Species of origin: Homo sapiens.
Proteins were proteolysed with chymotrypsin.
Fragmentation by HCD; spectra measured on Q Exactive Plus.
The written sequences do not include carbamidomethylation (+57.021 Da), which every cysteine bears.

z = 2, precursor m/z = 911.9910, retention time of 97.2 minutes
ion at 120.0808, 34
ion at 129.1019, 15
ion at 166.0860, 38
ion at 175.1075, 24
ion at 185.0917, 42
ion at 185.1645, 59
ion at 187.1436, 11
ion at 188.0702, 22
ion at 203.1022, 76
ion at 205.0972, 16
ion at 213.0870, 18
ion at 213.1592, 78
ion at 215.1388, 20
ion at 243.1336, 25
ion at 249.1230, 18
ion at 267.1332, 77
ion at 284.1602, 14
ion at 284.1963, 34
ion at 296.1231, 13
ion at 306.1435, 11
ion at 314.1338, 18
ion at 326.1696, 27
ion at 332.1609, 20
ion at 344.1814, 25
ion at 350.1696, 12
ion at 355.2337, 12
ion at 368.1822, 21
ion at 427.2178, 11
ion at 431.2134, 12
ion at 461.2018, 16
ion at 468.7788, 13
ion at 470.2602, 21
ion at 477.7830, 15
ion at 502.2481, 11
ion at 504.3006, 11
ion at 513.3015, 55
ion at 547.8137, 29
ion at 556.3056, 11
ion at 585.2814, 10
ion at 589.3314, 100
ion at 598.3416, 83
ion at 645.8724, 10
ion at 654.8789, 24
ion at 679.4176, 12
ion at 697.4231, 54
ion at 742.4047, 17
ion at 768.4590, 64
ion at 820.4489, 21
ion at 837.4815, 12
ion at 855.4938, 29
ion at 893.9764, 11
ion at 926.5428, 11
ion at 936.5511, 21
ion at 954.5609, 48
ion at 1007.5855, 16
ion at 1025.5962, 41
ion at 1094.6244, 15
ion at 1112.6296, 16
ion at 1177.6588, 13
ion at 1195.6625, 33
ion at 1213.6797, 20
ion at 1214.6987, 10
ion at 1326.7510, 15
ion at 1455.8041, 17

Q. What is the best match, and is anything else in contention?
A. VLAADKVASVASTLETTF
P(correct): 99%

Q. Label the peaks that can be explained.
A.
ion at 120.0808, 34 imm. F
ion at 129.1019, 15 ?
ion at 166.0860, 38 y1
ion at 175.1075, 24 int(TT-CO)
ion at 185.0917, 42 int(TT-H2O)
ion at 185.1645, 59 a2
ion at 187.1436, 11 int(TL-CO)
ion at 188.0702, 22 ?
ion at 203.1022, 76 int(TT)
ion at 205.0972, 16 ?
ion at 213.0870, 18 ?
ion at 213.1592, 78 b2
ion at 215.1388, 20 int(TL)
ion at 243.1336, 25 int(LE)
ion at 249.1230, 18 y2-H2O
ion at 267.1332, 77 y2
ion at 284.1602, 14 ?
ion at 284.1963, 34 b3
ion at 296.1231, 13 ?
ion at 306.1435, 11 ?
ion at 314.1338, 18 ?
ion at 326.1696, 27 int(TLE-H2O)
ion at 332.1609, 20 ?
ion at 344.1814, 25 int(TLE)
ion at 350.1696, 12 y3-H2O
ion at 355.2337, 12 b4
ion at 368.1822, 21 y3
ion at 427.2178, 11 ?
ion at 431.2134, 12 int(STLE)
ion at 461.2018, 16 ?
ion at 468.7788, 13 b10-H2O^2
ion at 470.2602, 21 b5
ion at 477.7830, 15 b10^2
ion at 502.2481, 11 ?
ion at 504.3006, 11 b11-H2O^2
ion at 513.3015, 55 b11^2
ion at 547.8137, 29 b12-H2O^2
ion at 556.3056, 11 ?
ion at 585.2814, 10 ?
ion at 589.3314, 100 ?
ion at 598.3416, 83 b13-H2O^2
ion at 645.8724, 10 ?
ion at 654.8789, 24 b14-H2O^2
ion at 679.4176, 12 b7-H2O
ion at 697.4231, 54 b7
ion at 742.4047, 17 ?
ion at 768.4590, 64 b8
ion at 820.4489, 21 b17-H2O^2
ion at 837.4815, 12 b9-H2O
ion at 855.4938, 29 b9
ion at 893.9764, 11 ?
ion at 926.5428, 11 ?
ion at 936.5511, 21 b10-H2O
ion at 954.5609, 48 b10
ion at 1007.5855, 16 b11-H2O
ion at 1025.5962, 41 b11
ion at 1094.6244, 15 b12-H2O
ion at 1112.6296, 16 b12
ion at 1177.6588, 13 ?
ion at 1195.6625, 33 b13-H2O
ion at 1213.6797, 20 b13
ion at 1214.6987, 10 ?
ion at 1326.7510, 15 b14
ion at 1455.8041, 17 b15

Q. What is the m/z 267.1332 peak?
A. m/z: 267.1332 | Ion: y2 | Description: the last 2 residues (TF), charge 1+